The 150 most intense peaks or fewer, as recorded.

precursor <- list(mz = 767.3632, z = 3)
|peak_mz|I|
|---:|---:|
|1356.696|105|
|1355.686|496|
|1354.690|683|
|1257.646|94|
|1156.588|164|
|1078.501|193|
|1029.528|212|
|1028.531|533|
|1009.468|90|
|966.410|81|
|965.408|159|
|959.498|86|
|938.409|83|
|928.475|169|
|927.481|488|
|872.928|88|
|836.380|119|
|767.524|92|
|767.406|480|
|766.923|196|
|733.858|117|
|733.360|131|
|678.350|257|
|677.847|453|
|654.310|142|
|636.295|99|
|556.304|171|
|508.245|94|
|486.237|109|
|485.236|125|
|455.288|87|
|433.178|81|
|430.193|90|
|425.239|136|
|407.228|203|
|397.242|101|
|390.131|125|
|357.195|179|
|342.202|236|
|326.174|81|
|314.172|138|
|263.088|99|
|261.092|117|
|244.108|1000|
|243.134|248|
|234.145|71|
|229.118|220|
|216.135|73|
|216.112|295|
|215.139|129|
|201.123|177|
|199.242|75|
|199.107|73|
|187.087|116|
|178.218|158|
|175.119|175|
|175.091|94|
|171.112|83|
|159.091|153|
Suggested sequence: GWLEAMEEPTQTGSNLHMLR
ID confidence: 0.90
Theoretical neutral mass: 2299.0725 Da
Precursor error: -2.1 ppm
Explained intensity: 61%
Cleavages seen: 9 of 19
Interpreted peaks: [(175.119, "y1"), (556.304, "y4"), (927.481, "y8"), (1028.531, "y9"), (1156.588, "y10"), (1257.646, "y11"), (1354.690, "y12"), (677.847, "y12++"), (244.108, "b2"), (357.195, "b3"), (733.360, "y13-H2O++"), (216.112, "a2"), (171.112, "internal-PT-CO"), (199.107, "internal-PT"), (215.139, "internal-LE-CO"), (243.134, "internal-LE"), (261.092, "internal-ME"), (314.172, "internal-LEA"), (390.131, "internal-MEE"), (485.236, "internal-PTQTG"), (159.091, "W immonium"), (678.350, "y12++ isotope"), (733.858, "y13-H2O++ isotope"), (1029.528, "y9 isotope"), (1355.686, "y12 isotope"), (1356.696, "y12 2nd isotope")]

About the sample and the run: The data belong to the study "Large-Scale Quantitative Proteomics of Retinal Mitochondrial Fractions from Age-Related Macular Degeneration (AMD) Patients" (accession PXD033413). Species: Homo sapiens. The peptides come from proteins digested with trypsin. Spectra were acquired on Orbitrap Fusion Lumos.